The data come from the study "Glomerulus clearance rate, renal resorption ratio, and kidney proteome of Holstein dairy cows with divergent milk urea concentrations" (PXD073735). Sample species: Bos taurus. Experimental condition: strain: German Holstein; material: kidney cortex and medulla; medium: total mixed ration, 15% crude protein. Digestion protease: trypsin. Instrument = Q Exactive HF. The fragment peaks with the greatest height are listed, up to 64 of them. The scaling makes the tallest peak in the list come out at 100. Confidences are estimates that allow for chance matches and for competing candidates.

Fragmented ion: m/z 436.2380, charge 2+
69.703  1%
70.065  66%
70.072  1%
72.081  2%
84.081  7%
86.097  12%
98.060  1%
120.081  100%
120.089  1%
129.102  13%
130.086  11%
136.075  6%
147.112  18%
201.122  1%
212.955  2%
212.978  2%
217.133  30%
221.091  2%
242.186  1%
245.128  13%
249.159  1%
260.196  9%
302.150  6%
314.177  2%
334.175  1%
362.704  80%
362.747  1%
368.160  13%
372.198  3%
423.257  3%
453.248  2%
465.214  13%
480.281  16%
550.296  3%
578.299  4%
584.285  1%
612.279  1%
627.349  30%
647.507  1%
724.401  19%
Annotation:
* 147.11 = y1 +K
* 260.20 = y2 +I
* 423.26 = y3 +Y
* 480.28 = y4 +G
* 627.35 = y5 +F
* 314.18 = y5 2+
* 724.40 = y6 +P
* 362.70 = y6 2+
* 245.13 = b2 +FP
* 612.28 = b5 +FGY
* 129.10 = y1-H2O
* 130.09 = y1-NH3
* 242.19 = y2-H2O
* 217.13 = a2
* 584.29 = a5
* 221.09 = GY internal
* 302.15 = PFG internal
* 334.18 = GYI internal
* 368.16 = FGY internal
* 465.21 = PFGY internal
* 578.30 = PFGYI internal
* 70.07 = immonium P
* 84.08 = immonium K-NH3
* 86.10 = immonium L/I
* 120.08 = immonium F
* 136.08 = immonium Y
Potential peptides:
1. FPFGYIK | 99%
Chemical formula: C46H62N8O9; Calculated monoisotopic mass: 870.4640 Da; Precursor mass error: -2.9 ppm; Bonds covered: 6 of 6; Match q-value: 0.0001; Source protein: Leukocyte elastase inhibitor (SERPINB1, Q1JPB0); Protein positions: 203-209; Organism: Bos taurus; Precursor neutral mass: 870.461 Da